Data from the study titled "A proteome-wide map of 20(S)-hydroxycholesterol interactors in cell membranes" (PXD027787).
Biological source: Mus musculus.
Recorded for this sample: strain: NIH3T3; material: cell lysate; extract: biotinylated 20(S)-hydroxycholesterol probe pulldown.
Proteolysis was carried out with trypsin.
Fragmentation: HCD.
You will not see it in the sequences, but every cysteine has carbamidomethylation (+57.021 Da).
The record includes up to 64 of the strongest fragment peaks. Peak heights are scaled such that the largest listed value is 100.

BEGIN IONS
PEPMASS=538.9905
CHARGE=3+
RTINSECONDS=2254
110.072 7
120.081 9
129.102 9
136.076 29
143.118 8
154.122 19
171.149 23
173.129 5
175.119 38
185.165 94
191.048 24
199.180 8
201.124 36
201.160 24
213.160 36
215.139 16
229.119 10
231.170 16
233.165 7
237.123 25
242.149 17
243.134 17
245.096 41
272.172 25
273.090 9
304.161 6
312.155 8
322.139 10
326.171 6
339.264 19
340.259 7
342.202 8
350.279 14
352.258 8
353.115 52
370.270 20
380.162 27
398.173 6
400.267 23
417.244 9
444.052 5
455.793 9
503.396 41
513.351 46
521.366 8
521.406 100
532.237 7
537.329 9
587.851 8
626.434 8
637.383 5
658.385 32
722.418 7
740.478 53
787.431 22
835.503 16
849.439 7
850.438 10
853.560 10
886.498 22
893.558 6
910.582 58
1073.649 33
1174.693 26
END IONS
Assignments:
136.08  imm Y
175.12  y1
185.17  a2
213.16  b2
272.17  y2
322.14  internal TYG
342.20  b3
400.27  y3
455.79  y8 2+
513.35  y4
537.33  y9 2+
587.85  y10 2+
626.43  y5
637.38  y11 2+
740.48  y6
853.56  y7
893.56  y8-NH3
910.58  y8
1073.65  y9
1174.69  y10
Possible identities:
1. VLEVTYGINIIKPR (confidence 0.99)
Mods: none | Calculated mass: 1613.9505 Da | Precursor mass error: -0.5 ppm | Intensity explained: 40% | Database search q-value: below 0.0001 | Protein match: Large subunit GTPase 1 homolog (Lsg1, Q3UM18) | Position in protein: 468-481 | Species: Mus musculus | Residues the ladder does not order: V1-L2